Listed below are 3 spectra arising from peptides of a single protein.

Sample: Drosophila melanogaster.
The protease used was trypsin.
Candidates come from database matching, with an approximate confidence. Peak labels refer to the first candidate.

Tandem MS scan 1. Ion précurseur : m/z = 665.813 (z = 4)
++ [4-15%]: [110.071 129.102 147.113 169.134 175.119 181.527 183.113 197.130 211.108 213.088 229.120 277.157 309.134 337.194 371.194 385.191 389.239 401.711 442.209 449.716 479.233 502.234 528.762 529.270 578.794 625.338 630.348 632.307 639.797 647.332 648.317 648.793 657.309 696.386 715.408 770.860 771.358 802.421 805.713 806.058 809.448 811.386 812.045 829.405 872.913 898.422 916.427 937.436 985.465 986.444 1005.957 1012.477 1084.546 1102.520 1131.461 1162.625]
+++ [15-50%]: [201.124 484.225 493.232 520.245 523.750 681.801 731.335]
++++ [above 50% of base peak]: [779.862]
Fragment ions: 110.071 is imm(H) | 169.134 is internal VP-CO | 175.119 is y1 | 197.130 is internal VP | 201.124 is a2 | 211.108 is b2-H2O | 229.120 is b2 | 309.134 is internal GNH | 337.194 is y5^2 | 385.191 is b7-H2O^2 | 401.711 is y6^2 | 449.716 is b8-H2O^2 | 493.232 is b9-H2O^2 | 502.234 is b9^2 | 520.245 is y13^3 | 523.750 is y8^2 | 632.307 is b6-H2O | 681.801 is y11^2 | 731.335 is y12^2 | 770.860 is y13-H2O^2 | 771.358 is y13-NH3^2 | 779.862 is y13^2 | 802.421 is y6 | 811.386 is y21^3 | 829.405 is y14^2 | 872.913 is y15^2 | 898.422 is b8-H2O | 916.427 is b8 | 937.436 is y16^2 | 985.465 is b9-H2O | 986.444 is b9-NH3 | 1005.957 is y17^2 | 1102.520 is b10
Leading candidate: EVGNHLHESVPVSNDEDENRVER
Reliability: 0.99
Other possibilities: none in contention

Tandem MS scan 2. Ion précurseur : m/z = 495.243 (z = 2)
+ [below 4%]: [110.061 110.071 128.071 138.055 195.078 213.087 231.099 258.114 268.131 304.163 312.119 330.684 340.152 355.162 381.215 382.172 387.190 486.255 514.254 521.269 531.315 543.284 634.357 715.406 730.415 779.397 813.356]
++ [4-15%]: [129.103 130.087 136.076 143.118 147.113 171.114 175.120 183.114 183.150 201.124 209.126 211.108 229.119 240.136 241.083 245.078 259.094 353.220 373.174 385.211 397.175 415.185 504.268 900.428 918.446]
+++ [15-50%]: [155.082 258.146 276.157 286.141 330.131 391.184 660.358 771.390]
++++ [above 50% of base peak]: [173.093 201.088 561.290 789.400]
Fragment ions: 129.103 is y1-H2O | 130.087 is y1-NH3 | 143.118 is internal GI-CO | 147.113 is y1 | 171.114 is internal GI | 173.093 is a2 | 201.088 is b2 | 201.124 is internal EV-CO | 211.108 is internal EV-H2O | 229.119 is internal EV | 231.099 is internal EE-CO | 241.083 is internal EE-H2O | 245.078 is internal DE | 258.146 is y2-H2O | 259.094 is internal EE | 268.131 is internal EVG-H2O | 276.157 is y2 | 286.141 is internal EVG | 312.119 is b3-H2O | 330.131 is b3 | 330.684 is y6^2 | 373.174 is y3-H2O | 385.211 is internal VGID | 391.184 is y3 | 415.185 is internal EEVG | 486.255 is y4-H2O | 504.268 is y4 | 543.284 is y5-H2O | 561.290 is y5 | 660.358 is y6 | 771.390 is y7-H2O | 789.400 is y7 | 900.428 is y8-H2O | 918.446 is y8
Leading candidate: AEEVGIDEK
Reliability: 0.99
Other possibilities: none in contention

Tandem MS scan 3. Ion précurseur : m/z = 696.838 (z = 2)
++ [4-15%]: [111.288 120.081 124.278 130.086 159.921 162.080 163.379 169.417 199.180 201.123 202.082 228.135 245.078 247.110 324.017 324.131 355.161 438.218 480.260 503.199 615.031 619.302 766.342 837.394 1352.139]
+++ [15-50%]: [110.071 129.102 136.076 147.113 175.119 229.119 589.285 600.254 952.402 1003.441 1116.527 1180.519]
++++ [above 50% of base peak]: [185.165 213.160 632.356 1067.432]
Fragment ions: 129.102 is y1-H2O | 130.086 is y1-NH3 | 147.113 is y1 | 185.165 is a2 | 213.160 is b2 | 619.302 is y5 | 766.342 is y6 | 952.402 is y8 | 1003.441 is y9-CH4SO | 1067.432 is y9 | 1116.527 is y10-CH4SO | 1180.519 is y10
Leading candidate: VLIDDAM(ox)TENQK
Reliability: 0.99
Other possibilities: none in contention

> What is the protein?
serine--tRNA ligase (SerRS, Q9VQL1).

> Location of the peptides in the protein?
VLIDDAMTENQK (110-121), EVGNHLHESVPVSNDEDENRVER (136-158), AEEVGIDEK (259-267).

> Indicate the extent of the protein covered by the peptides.
That is 44 of 501 residues, so 9%.